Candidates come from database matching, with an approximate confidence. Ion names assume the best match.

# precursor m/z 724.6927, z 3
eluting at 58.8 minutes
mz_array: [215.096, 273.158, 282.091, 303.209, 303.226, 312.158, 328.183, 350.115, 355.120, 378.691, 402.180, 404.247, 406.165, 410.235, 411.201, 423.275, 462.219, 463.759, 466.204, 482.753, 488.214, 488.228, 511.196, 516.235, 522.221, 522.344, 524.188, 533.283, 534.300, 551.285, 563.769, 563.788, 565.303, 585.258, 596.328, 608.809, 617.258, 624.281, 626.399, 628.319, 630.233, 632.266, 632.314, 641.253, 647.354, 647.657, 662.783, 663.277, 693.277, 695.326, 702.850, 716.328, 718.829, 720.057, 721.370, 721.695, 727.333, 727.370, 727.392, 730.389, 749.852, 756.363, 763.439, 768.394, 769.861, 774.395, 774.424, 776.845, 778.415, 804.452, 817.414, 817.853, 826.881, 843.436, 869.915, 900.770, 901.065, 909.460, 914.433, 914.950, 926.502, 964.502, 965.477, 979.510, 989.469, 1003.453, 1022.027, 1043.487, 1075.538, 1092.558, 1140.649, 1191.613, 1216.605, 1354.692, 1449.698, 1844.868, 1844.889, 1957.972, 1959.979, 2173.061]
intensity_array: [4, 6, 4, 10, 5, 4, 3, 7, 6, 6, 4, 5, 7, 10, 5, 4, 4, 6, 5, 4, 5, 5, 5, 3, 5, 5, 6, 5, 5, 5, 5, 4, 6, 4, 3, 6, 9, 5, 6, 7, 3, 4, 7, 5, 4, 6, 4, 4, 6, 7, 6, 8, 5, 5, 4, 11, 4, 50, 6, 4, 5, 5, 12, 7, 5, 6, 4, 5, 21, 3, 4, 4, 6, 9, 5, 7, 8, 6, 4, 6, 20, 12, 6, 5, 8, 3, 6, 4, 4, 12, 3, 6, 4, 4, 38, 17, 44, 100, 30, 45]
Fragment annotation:
- y6, 763.439
- y7 +Y, 926.502
- y7++, 463.759
- y9 +TL, 1140.649
- y13++, 778.415
- y15 +C[+57.0215]E, 1844.889
- y16 +L, 1957.972
- b3 +DVL, 328.183
- b4 +C[+57.0215], 488.214
- b5 +E, 617.258
- y15-NH3++, 914.433
- b14-NH3++, 817.853
Putative peptide: DVLC[+57.0215]EGDDKTLYNQVFKK
P(correct): 0.90
PTMs: carbamidomethylation on C4 | Calculated monoisotopic mass: 2171.0569 Da | Error: -0.3 ppm | Share of listed intensity explained: 27% | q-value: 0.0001 | Protein match: Lysine--tRNA ligase (lysS, A0A1M6S5N8) | Organism: Flavobacterium johnsoniae | Observed mass: 2171.056 Da

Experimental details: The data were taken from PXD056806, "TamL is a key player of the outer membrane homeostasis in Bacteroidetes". Biological source: Flavobacterium johnsoniae. Sample details: medium: CYE medium. Protease: trypsin. Instrument of acquisition: timsTOF Pro.